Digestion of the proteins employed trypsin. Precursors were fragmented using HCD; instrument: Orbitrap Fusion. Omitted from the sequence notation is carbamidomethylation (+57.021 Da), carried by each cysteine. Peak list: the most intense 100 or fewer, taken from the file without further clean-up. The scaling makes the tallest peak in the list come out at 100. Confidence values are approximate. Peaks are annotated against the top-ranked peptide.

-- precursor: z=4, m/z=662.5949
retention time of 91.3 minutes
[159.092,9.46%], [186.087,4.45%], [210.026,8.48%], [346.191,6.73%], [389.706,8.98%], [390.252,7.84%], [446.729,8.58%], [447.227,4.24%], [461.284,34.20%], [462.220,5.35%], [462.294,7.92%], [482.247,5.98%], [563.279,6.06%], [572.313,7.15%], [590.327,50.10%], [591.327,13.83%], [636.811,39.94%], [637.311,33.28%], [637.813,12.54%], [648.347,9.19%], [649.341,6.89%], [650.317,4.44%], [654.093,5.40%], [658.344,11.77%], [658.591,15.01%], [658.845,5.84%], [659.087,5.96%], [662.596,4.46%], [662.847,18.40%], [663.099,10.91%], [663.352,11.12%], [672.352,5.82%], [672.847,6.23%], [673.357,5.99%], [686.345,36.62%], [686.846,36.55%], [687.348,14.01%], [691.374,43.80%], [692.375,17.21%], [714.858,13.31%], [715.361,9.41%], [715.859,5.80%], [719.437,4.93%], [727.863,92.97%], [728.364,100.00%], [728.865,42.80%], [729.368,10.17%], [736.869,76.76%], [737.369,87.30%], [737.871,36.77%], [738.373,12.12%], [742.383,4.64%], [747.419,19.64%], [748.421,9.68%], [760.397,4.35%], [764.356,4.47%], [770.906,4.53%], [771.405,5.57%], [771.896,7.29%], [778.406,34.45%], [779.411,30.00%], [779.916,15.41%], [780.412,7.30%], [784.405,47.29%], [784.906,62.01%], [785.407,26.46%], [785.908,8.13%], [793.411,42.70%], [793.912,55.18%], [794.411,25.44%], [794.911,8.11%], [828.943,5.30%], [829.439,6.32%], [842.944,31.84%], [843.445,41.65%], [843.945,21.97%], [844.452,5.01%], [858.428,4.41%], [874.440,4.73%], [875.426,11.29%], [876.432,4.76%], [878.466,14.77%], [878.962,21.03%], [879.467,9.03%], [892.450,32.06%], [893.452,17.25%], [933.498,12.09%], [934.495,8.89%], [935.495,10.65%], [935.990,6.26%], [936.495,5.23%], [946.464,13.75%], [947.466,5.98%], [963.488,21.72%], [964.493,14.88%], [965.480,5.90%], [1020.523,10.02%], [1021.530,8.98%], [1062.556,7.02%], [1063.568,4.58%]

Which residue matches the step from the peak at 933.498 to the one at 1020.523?
The distance between the peaks is 87.025, which fits the residue mass of serine (S), 87.032.

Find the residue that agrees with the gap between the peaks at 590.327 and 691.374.
Between the peaks lies a gap of 101.047, matching threonine (T), for which the residue mass is 101.048.

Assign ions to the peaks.
461.284 -> y4, 590.327 -> y5 +E, 691.374 -> y6 +T, 346.191 -> y6++, 778.406 -> y7 +S, 389.706 -> y7++, 892.450 -> y8 +N, 446.729 -> y8++, 963.488 -> y9 +A, 482.247 -> y9++, 1062.556 -> y10 +V, 648.347 -> b5, 747.419 -> b6 +V, 933.498 -> b7 +W, 1020.523 -> b8 +S, 636.811 -> b10++ +HD, 686.345 -> b11++ +V, 736.869 -> b12++ +T, 793.411 -> b13++ +I, 842.944 -> b14++ +V, 878.466 -> b15++ +A, 572.313 -> y5-H2O, 673.357 -> y6-H2O, 760.397 -> y7-H2O, 874.440 -> y8-H2O, 875.426 -> y8-NH3, 946.464 -> y9-NH3, 727.863 -> b12-H2O++, 784.405 -> b13-H2O++, 658.344 -> precursor-NH3++++, 662.596 -> precursor++++, 186.087 -> int AN, 159.092 -> immonium W, 447.227 -> y8++ isotope, 591.327 -> y5 isotope, 637.311 -> b10++ isotope, 637.813 -> b10++ 2nd isotope, 658.591 -> precursor-NH3++++ isotope, 658.845 -> precursor-NH3++++ 2nd isotope, 686.846 -> b11++ isotope, 687.348 -> b11++ 2nd isotope, 692.375 -> y6 isotope, 728.364 -> b12-H2O++ isotope, 728.865 -> b12-H2O++ 2nd isotope, 729.368 -> b12-H2O++ 3rd isotope, 737.369 -> b12++ isotope, 737.871 -> b12++ 2nd isotope, 738.373 -> b12++ 3rd isotope, 748.421 -> b6 isotope, 779.411 -> y7 isotope, 780.412 -> y7 2nd isotope, 784.906 -> b13-H2O++ isotope, 785.407 -> b13-H2O++ 2nd isotope, 785.908 -> b13-H2O++ 3rd isotope, 793.912 -> b13++ isotope, 794.411 -> b13++ 2nd isotope, 794.911 -> b13++ 3rd isotope, 843.445 -> b14++ isotope, 843.945 -> b14++ 2nd isotope, 844.452 -> b14++ 3rd isotope, 876.432 -> y8-NH3 isotope, 878.962 -> b15++ isotope, 879.467 -> b15++ 2nd isotope, 893.452 -> y8 isotope, 934.495 -> b7 isotope, 947.466 -> y9-NH3 isotope, 964.493 -> y9 isotope, 1021.530 -> b8 isotope, 1063.568 -> y10 isotope

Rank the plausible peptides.
VRYTQVWSHDVTIVANSTEASRK
Confidence: very high
Also possible: none

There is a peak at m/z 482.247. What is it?
The peak at m/z 482.247 belongs to y9++, i.e. the last 9 residues (ANSTEASRK), charge 2+.

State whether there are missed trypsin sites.
2 found, after R2 and R22.

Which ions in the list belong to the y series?
y4, y5, y6, y7, y8, y9 and y10.

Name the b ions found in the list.
b5, b6, b7, b8, b10, b11, b12, b13, b14 and b15.